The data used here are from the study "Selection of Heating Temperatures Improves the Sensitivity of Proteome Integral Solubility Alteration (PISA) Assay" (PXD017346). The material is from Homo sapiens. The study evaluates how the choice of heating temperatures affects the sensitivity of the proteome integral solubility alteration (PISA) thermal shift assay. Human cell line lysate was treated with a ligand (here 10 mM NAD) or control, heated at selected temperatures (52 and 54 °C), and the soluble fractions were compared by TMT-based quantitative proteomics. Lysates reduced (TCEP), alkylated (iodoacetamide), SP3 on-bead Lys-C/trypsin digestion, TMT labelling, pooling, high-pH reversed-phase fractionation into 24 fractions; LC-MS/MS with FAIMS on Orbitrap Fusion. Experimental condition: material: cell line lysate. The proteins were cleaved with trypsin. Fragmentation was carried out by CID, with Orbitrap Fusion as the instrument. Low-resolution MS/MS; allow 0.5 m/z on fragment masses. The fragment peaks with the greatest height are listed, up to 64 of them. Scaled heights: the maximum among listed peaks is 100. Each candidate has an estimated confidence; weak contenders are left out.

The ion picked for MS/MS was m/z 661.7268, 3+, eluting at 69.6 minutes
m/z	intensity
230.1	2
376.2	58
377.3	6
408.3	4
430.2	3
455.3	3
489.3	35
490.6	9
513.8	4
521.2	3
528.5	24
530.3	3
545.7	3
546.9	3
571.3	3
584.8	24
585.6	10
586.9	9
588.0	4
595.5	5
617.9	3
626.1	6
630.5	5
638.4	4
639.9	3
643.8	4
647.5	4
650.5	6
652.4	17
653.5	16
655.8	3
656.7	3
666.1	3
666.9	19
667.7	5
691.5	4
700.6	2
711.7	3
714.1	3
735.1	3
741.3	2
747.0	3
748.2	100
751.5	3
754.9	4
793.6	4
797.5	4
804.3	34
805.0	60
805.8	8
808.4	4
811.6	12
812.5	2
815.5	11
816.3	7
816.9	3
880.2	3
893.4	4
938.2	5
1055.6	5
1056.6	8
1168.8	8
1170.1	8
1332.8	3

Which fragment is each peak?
{"y1 +K[+229.1629]": 376.2, "y2 +L": 489.3, "y3 +Y": 652.4, "y4 +Y": 815.5, "y4 2+": 408.3, "y7 2+ +PFL": 586.9, "b5": 811.6, "b7 +PF": 1055.6, "b7 2+": 528.5, "b8 +L": 1168.8, "b8 2+": 584.8, "b9 2+ +Y": 666.9, "b10 2+ +Y": 748.2, "b11 2+ +L": 804.3, "y4-H2O": 797.5, "y1 isotope": 377.3, "b5 isotope": 812.5}

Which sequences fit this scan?
[+229.1629]-LLPEEPFLYYLK[+229.1629] - 99%

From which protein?
Regulator of microtubule dynamics protein 2 (RMDN2, Q96LZ7), residues 298 to 309.